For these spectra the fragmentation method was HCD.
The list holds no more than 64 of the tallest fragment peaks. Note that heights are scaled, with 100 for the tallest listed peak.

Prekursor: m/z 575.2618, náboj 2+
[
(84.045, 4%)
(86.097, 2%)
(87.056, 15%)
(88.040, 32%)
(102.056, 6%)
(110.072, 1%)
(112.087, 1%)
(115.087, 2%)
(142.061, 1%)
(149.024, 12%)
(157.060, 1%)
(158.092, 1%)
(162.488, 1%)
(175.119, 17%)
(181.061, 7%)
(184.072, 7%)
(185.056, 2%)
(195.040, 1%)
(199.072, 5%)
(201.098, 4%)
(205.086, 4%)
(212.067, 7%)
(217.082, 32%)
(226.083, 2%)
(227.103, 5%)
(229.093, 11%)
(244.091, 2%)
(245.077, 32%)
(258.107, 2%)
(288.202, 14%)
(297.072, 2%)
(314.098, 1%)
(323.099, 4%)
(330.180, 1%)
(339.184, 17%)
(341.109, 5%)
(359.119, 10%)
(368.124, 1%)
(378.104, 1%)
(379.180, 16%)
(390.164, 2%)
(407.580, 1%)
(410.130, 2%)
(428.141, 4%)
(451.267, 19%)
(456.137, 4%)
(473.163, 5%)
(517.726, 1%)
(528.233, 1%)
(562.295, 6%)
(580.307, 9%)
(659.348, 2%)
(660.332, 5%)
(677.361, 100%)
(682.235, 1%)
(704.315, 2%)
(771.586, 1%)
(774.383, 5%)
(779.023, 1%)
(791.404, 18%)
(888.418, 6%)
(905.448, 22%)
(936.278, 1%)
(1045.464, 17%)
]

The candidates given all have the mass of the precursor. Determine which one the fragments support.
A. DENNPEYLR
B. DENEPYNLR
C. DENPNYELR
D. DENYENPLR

A
b and y ion matches: 11 for A, 6 for B, 7 for C and 6 for D.

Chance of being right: 0.99
Assignments:
  84.05 Imm-E-H2O
  86.10 Imm-L/I
  87.06 Imm-N
  88.04 a1
  102.06 Imm-E
  112.09 Imm-R-NH3
  158.09 y1-NH3
  175.12 y1
  201.10 internal NN-CO
  217.08 a2
  226.08 internal EN-H2O
  227.10 internal PE
  229.09 internal NN
  244.09 internal EN
  245.08 b2
  288.20 y2
  330.18 y5-H2O++
  339.18 y5++
  341.11 b3-H2O
  359.12 b3
  390.16 internal PEY
  451.27 y3
  456.14 b4-NH3
  473.16 b4
  562.30 y4-H2O
  580.31 y4
  659.35 y5-H2O
  660.33 y5-NH3
  677.36 y5
  682.24 b6-NH3
  774.38 y6-NH3
  791.40 y6
  888.42 y7-NH3
  905.45 y7